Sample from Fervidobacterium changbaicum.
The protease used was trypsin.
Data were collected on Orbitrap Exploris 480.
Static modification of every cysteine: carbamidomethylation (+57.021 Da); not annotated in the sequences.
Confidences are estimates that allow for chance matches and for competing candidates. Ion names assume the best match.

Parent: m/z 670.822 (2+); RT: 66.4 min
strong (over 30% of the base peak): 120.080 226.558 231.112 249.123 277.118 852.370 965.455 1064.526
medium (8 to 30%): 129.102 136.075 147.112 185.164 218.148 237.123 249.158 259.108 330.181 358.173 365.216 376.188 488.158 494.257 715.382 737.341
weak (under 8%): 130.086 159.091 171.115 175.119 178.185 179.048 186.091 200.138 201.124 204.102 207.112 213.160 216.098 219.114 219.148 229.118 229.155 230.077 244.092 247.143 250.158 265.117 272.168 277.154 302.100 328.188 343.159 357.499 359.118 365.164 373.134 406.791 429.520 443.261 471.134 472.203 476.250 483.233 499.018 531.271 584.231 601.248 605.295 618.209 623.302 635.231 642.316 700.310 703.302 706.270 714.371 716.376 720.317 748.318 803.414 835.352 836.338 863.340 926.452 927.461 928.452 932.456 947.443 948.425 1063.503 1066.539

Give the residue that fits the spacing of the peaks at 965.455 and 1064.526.
gap=99.071; residue=valine (V); residue mass=99.068

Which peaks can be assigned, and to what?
{"y1": 147.112, "y2": 218.148, "y3": 365.216, "y4": 494.257, "y5": 623.302, "y6": 737.341, "y7": 852.370, "y8": 965.455, "y8++": 483.233, "y9": 1064.526, "b2": 277.118, "b3": 376.188, "y1-H2O": 129.102, "y1-NH3": 130.086, "y2-H2O": 200.138, "y2-NH3": 201.124, "y4-H2O": 476.250, "y5-H2O": 605.295, "y6-NH3": 720.317, "y7-NH3": 835.352, "y8-H2O": 947.443, "y8-NH3": 948.425, "b2-H2O": 259.108, "b3-H2O": 358.173, "a2": 249.123, "int(VI-CO)": 185.164, "int(VI)": 213.160, "int(NE-CO)": 216.098, "int(FA)": 219.114, "int(FV-CO)": 219.148, "int(ID)": 229.118, "int(DN)": 230.077, "int(NE)": 244.092, "int(FV)": 247.143, "int(VID)": 328.188, "int(IDN)": 343.159, "int(DNE)": 359.118, "int(NEE)": 373.134, "int(IDNE)": 472.203, "int(DNEE)": 488.158, "F immonium": 120.080}

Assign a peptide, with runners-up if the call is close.
EFVIDNEEFAK
Probability correct: 99%

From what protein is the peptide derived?
Probable glycine dehydrogenase (decarboxylating) subunit 2 (gcvPB, A0ABX5QRC0), residues 373 to 383.

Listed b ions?
b2 and b3.

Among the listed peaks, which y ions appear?
y1, y2, y3, y4, y5, y6, y7, y8 and y9.

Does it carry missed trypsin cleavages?
None were missed.